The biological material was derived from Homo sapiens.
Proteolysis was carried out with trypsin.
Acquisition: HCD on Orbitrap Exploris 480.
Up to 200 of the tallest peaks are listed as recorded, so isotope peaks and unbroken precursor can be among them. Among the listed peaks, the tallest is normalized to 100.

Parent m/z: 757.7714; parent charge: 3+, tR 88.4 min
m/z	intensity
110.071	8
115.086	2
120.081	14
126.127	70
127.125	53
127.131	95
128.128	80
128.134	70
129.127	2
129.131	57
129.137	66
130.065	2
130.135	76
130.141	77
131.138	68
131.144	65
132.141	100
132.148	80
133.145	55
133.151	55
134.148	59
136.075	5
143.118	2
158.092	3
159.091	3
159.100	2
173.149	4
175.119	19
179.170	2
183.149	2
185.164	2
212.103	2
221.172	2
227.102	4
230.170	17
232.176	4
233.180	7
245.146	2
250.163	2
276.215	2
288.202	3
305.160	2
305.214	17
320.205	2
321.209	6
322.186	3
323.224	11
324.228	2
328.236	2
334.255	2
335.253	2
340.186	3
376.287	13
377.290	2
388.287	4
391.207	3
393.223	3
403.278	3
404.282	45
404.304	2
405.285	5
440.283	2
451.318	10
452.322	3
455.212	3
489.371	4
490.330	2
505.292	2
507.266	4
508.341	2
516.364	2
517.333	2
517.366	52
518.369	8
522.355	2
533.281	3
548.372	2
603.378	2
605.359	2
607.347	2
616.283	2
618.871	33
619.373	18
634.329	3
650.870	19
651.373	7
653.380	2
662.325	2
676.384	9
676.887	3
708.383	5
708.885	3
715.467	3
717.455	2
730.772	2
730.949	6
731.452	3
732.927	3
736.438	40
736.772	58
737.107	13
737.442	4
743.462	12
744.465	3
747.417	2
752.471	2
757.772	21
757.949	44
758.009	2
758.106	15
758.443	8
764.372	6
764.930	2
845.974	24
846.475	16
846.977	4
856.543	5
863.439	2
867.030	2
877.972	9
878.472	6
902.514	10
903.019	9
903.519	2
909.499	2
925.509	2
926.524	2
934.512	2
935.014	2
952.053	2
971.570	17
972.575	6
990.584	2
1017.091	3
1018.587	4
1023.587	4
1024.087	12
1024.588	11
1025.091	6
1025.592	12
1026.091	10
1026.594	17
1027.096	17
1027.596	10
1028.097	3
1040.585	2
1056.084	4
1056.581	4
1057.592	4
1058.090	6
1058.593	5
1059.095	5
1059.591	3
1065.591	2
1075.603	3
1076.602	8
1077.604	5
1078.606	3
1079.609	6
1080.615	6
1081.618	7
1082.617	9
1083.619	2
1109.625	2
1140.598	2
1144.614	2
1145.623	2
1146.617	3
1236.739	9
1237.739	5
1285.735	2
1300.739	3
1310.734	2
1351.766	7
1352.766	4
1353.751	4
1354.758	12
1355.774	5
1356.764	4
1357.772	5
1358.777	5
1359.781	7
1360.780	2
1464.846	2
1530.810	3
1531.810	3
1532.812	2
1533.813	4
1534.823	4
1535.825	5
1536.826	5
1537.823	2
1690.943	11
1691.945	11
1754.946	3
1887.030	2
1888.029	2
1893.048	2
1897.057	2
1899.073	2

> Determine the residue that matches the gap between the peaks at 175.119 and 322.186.
The two peaks differ by 147.067; this matches phenylalanine (F), residue mass 147.068.

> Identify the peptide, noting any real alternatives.
#1 (+304.21)-VIPELN(+0.98)GK(+304.21)LTGM(+15.99)AFR: high, 99%

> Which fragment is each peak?
120.081 -> F immonium | 126.127 -> tag reporter | 127.125 -> tag reporter | 127.131 -> tag reporter | 128.128 -> tag reporter | 128.134 -> tag reporter | 129.127 -> tag reporter | 129.131 -> tag reporter | 129.137 -> tag reporter | 130.135 -> tag reporter | 130.141 -> tag reporter | 131.138 -> tag reporter | 131.144 -> tag reporter | 132.141 -> tag reporter | 132.148 -> tag reporter | 133.145 -> tag reporter | 133.151 -> tag reporter | 134.148 -> tag reporter | 158.092 -> y1-NH3 | 175.119 -> y1 | 305.160 -> y2-NH3 | 305.214 -> tag ion | 322.186 -> y2 | 340.186 -> internal IPE | 376.287 -> a1 | 377.290 -> a1 13C | 393.223 -> y3 | 404.282 -> b1 | 405.285 -> b1 13C | 455.212 -> internal PELN(+0.98) | 489.371 -> a2 | 517.366 -> b2 | 518.369 -> b2 13C | 533.281 -> y5-CH4SO | 605.359 -> internal N(+0.98)GK(+304.21) | 618.871 -> y9-CH4SO²⁺ | 619.373 -> y9-CH4SO²⁺ 13C | 634.329 -> y6-CH4SO | 650.870 -> y9²⁺ | 651.373 -> y9²⁺ 13C | 676.384 -> y10-CH4SO²⁺ | 676.887 -> y10-CH4SO²⁺ 13C | 708.383 -> y10²⁺ | 708.885 -> y10²⁺ 13C | 715.467 -> a4 | 730.949 -> b8²⁺ | 731.452 -> b8²⁺ 13C | 732.927 -> y11-CH4SO²⁺ | 736.438 -> parent-CH4SO³⁺ | 736.772 -> parent-CH4SO³⁺ 13C | 737.107 -> parent-CH4SO³⁺ 13C2 | 737.442 -> parent-CH4SO³⁺ 13C3 | 743.462 -> b4 | 744.465 -> b4 13C | 747.417 -> y7-CH4SO | 757.772 -> parent³⁺ | 758.106 -> parent³⁺ 13C | 758.443 -> parent³⁺ 13C2 | 764.930 -> y11²⁺ | 845.974 -> y13-CH4SO²⁺ | 846.475 -> y13-CH4SO²⁺ 13C | 846.977 -> y13-CH4SO²⁺ 13C2 | 856.543 -> b5 | 877.972 -> y13²⁺ | 878.472 -> y13²⁺ 13C | 902.514 -> y14-CH4SO²⁺ | 903.019 -> y14-CH4SO²⁺ 13C | 903.519 -> y14-CH4SO²⁺ 13C2 | 925.509 -> y14-H2O²⁺ | 934.512 -> y14²⁺ | 935.014 -> y14²⁺ 13C | 971.570 -> b6 | 972.575 -> b6 13C | 1040.585 -> b14-NH3²⁺ | 1236.739 -> y9-CH4SO | 1237.739 -> y9-CH4SO 13C | 1300.739 -> y9 | 1351.766 -> y10-CH4SO | 1352.766 -> y10-CH4SO 13C | 1464.846 -> y11-CH4SO | 1690.943 -> y13-CH4SO | 1691.945 -> y13-CH4SO 13C | 1754.946 -> y13